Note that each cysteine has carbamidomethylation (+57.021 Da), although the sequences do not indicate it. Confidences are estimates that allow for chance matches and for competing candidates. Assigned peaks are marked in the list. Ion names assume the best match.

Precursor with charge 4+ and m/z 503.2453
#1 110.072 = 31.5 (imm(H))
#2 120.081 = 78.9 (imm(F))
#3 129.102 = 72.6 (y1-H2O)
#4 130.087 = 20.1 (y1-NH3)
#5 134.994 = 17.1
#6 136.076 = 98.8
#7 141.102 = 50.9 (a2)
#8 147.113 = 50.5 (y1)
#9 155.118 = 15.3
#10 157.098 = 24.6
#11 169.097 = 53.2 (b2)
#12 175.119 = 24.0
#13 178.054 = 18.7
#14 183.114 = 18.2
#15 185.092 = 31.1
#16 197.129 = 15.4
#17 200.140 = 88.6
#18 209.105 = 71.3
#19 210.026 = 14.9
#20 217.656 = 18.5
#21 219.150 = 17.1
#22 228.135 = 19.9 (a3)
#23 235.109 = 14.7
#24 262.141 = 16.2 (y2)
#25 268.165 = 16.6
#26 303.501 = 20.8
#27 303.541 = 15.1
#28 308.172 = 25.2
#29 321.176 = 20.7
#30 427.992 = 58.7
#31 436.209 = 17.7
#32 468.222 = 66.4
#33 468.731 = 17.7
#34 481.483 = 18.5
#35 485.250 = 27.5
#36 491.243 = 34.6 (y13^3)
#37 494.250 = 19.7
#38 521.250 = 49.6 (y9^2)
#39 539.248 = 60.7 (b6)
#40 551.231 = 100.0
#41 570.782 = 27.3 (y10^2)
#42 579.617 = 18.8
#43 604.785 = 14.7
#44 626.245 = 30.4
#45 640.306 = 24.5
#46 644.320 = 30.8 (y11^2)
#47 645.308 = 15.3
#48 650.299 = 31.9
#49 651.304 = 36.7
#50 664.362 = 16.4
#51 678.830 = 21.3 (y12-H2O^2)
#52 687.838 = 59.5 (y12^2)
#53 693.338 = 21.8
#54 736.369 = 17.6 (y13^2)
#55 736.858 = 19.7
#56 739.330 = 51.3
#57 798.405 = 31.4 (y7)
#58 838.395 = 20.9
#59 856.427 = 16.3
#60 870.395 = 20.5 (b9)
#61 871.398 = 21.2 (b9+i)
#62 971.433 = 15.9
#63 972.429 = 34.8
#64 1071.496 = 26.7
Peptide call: APSPDAPSFVNEGDKVHDK
Confidence: almost certain
Modifications: none; Formula: C87H132N24O31; Explained intensity: 37%; Precursor neutral mass: 2008.952 Da; Residues whose order the peaks leave open: A1-P2, S3-A6, N11-E12, G13-H17

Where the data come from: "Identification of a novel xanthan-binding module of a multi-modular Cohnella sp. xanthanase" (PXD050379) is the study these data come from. Sample source (organism): Cohnella sp. Proteins were cut into peptides with trypsin. Instrument and fragmentation method: Q Exactive HF, HCD.